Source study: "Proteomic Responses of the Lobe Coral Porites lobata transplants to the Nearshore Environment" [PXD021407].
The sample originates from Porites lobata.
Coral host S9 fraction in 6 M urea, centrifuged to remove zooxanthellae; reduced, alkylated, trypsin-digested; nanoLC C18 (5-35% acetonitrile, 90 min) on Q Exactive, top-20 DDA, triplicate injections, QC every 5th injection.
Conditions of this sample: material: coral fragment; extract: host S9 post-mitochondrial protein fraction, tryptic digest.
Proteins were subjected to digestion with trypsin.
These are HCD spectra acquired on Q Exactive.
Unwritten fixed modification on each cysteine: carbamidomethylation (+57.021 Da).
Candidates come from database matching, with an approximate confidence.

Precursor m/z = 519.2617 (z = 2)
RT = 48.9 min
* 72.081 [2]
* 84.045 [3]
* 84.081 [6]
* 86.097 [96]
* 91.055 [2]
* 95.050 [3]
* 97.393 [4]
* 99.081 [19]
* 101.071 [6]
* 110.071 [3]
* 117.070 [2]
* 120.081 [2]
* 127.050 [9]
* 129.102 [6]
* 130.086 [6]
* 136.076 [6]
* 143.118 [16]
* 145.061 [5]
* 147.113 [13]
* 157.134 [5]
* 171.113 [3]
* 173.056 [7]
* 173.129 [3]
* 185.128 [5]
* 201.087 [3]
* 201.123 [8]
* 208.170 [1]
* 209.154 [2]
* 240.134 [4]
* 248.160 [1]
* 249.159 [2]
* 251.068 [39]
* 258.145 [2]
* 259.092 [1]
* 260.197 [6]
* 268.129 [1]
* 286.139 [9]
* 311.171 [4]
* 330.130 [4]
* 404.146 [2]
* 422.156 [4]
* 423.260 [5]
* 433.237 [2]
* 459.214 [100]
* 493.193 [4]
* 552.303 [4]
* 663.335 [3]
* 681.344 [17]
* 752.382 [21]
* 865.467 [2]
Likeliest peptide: GDLAEEYIK
Confidence: high
Modified residues: none
Elemental formula: C46H72N10O17
Theoretical neutral mass: 1036.5077 Da
Error: +1.1 ppm
Share of listed intensity explained: 51%
Bond coverage: 7 of 8
Taxon: Porites lobata
Precursor neutral mass: 1036.509 Da
Stretches of unproven order: G1-D2
Fragment assignments: 86.097 -> imm L/I, 752.382 -> y6, 681.344 -> y5, 147.113 -> y1, 286.139 -> b3, 173.056 -> b2, 260.197 -> y2, 130.086 -> y1-NH3, 129.102 -> y1-H2O, 84.081 -> imm K-NH3, 136.076 -> imm Y, 157.134 -> int LA-CO, 185.128 -> int LA, 423.260 -> y3, 145.061 -> a2, 330.130 -> int AEE, 552.303 -> y4, 422.156 -> int EEY, 493.193 -> int AEEY, 201.087 -> int AE, 663.335 -> y5-H2O, 84.045 -> imm E-H2O, 258.145 -> a3, 433.237 -> y7 2+, 865.467 -> y7, 404.146 -> int EEY-H2O, 259.092 -> int EE, 268.129 -> b3-H2O